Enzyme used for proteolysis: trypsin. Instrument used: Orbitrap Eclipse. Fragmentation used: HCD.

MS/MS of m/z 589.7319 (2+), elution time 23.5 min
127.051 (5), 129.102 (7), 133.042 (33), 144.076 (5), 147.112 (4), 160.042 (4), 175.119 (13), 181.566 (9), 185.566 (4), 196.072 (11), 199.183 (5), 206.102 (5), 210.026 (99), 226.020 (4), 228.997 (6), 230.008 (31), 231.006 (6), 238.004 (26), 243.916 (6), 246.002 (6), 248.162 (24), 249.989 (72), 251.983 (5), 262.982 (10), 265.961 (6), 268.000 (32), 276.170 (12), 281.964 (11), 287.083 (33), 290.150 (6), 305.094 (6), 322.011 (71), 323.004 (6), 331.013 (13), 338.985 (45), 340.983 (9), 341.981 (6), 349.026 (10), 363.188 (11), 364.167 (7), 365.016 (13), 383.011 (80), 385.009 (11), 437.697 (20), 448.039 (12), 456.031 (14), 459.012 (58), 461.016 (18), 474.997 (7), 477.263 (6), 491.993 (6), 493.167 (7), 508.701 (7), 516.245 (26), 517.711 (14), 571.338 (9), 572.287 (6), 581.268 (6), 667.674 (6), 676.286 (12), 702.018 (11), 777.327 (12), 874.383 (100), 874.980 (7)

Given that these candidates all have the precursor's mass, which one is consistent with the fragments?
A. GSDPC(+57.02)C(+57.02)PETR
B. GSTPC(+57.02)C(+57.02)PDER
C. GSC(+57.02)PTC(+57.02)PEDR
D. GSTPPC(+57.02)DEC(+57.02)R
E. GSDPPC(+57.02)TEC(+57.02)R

C - GSC(+57.02)PTC(+57.02)PEDR.

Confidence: 99%
Ion assignments: 127.051 b2-H2O, 175.119 y1, 287.083 b3-H2O, 290.150 y2, 305.094 b3, 437.697 y7 2+, 508.701 y8-H2O 2+, 516.245 y4, 517.711 y8 2+, 676.286 y5, 777.327 y6, 874.383 y7